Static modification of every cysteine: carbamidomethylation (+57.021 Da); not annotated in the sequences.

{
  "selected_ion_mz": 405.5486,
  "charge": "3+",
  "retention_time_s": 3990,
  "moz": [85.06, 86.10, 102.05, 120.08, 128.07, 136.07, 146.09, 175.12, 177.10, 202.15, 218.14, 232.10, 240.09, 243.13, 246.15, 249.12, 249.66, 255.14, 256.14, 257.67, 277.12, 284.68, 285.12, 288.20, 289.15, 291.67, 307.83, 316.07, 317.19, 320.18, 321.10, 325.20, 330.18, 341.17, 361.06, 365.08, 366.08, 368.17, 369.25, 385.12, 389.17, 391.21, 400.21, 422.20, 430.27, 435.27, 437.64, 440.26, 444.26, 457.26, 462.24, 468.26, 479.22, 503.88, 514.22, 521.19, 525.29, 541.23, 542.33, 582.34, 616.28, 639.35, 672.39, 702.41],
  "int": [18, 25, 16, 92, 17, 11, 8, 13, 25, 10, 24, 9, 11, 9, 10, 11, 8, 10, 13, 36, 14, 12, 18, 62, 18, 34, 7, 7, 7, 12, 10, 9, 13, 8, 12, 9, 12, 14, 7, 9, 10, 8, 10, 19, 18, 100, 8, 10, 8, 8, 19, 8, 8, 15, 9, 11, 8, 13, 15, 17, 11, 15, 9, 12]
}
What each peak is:
m/z 175.12: y1 +R
m/z 288.20: y2 +L
m/z 435.27: y3 +F
m/z 218.14: y3++
m/z 582.34: y4 +F
m/z 291.67: y4++
m/z 639.35: y5 +G
m/z 277.12: b2 +FE
m/z 249.12: a2
m/z 86.10: imm(L/I)
m/z 102.05: imm(E)
m/z 120.08: imm(F)
Ranking:
1. FEQK(carb)GFFLR, probable
Formula: C58H83N15O14
Bond coverage: 6 of 8
Protein match: Nucleoside diphosphate kinase (L484_001634, W9SL33)
Location: 25-33

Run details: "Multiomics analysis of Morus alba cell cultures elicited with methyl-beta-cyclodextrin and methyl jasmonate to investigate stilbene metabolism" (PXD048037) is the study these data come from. The biological material was derived from Morus alba. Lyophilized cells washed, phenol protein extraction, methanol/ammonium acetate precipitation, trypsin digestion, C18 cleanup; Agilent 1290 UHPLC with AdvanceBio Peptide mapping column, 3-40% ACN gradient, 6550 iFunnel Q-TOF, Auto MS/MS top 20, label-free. Digestion protease: trypsin. Measured on 6550 iFunnel Q-TOF LC/MS (CID).